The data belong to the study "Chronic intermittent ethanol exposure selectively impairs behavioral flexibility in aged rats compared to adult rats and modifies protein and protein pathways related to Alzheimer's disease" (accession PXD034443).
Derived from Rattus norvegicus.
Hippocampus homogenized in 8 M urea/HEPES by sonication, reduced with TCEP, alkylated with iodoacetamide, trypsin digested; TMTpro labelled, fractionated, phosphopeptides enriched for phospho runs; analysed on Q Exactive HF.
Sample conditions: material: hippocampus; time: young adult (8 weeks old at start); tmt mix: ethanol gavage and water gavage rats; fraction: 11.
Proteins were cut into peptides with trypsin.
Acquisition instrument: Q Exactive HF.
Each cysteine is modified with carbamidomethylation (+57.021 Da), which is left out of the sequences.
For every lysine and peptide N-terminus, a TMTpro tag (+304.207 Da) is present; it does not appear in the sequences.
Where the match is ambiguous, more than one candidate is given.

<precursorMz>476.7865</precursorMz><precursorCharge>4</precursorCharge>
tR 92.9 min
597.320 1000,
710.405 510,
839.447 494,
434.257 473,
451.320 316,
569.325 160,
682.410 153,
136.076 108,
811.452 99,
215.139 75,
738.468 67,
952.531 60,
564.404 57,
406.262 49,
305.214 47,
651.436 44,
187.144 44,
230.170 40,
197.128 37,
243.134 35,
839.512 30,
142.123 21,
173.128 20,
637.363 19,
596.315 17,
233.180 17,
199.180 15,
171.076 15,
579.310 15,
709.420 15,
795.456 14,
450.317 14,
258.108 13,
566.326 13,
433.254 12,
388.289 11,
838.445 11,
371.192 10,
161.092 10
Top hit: EYIEIITSSIK
Confidence in the match: almost certain
Chemical formula: C75[13C]14H148N14[15N]4O26; Cleavages seen: 10 of 10; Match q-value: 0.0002; From protein: Protein BRICK1 (Brk1, A6IBT1); Protein positions: 20-30; Order not shown by the fragments: none
Peak labels: 136.076: Y immonium; 187.144: internal-IT-CO; 197.128: internal-IT-H2O; 215.139: internal-IT; 243.134: internal-IE; 305.214: whole tag; 406.262: a1; 434.257: b1; 451.320: y1; 564.404: y2; 569.325: a2; 579.310: b2-H2O; 597.320: b2; 651.436: y3; 682.410: a3; 710.405: b3; 738.468: y4; 811.452: a4; 839.447: b4; 839.512: y5; 952.531: b5